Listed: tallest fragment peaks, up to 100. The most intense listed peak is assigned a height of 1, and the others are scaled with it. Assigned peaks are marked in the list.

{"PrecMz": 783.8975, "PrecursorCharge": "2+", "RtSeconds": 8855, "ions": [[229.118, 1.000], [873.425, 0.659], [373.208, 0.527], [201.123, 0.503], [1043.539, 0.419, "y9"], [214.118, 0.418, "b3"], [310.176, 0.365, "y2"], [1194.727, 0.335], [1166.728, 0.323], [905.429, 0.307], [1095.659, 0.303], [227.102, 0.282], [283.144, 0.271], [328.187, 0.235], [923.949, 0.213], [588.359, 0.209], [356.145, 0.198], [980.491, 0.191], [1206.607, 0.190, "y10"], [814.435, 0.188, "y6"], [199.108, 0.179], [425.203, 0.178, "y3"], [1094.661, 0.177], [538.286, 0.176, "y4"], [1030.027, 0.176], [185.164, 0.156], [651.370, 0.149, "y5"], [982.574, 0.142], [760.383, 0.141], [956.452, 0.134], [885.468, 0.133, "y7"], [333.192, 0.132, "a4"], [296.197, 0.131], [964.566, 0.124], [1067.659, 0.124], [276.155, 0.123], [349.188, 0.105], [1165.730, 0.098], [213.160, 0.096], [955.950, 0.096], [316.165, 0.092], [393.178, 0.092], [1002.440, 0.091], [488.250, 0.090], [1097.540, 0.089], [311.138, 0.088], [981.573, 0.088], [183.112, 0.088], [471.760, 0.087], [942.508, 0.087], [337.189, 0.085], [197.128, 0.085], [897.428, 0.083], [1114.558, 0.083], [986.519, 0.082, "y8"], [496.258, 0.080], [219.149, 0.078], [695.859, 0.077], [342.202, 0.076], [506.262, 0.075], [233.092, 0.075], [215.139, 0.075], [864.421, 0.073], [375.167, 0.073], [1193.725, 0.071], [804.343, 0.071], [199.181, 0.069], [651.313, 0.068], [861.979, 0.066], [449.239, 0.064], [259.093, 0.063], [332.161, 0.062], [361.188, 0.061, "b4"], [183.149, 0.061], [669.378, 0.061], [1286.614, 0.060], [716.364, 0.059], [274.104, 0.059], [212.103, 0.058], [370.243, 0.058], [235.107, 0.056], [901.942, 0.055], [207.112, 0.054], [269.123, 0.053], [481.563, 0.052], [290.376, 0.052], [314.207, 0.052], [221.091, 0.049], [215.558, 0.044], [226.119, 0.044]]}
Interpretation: GGVFYGTAYLLDYK (almost certain, 99%)
Mods: none; Elemental formula: C76H107N15O21; Calculated monoisotopic mass: 1565.7766 Da; Backbone bonds with an ion: 10 of 13; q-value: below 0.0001; Source protein: Lipoprotein, putative (CT1294, Q8KCW3); Position in protein: 206-219; Protein's organism: Chlorobaculum tepidum

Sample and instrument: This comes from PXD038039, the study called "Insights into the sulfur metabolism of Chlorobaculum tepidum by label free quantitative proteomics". Organism of origin: Chlorobaculum tepidum TLS. The sample: material: whole cell lysate; time: 20 hours post incubation. Cleavage enzyme: trypsin. MS2 fragmentation method: HCD.